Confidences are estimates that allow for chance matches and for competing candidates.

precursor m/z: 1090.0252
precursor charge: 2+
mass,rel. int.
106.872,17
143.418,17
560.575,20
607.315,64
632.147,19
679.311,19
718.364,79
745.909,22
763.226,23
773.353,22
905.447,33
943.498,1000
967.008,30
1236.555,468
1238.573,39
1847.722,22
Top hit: unidentified
Measured neutral mass: 2178.036 Da

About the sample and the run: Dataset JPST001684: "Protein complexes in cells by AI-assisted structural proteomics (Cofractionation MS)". The sample originates from Bacillus subtilis subsp. subtilis str. 168. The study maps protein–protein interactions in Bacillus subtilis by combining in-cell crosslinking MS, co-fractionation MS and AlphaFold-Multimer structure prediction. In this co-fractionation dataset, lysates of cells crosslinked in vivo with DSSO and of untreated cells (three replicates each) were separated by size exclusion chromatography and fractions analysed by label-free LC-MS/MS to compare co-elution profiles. Recorded for this sample: strain: 168. Digestion was done with trypsin. MS used: Q Exactive.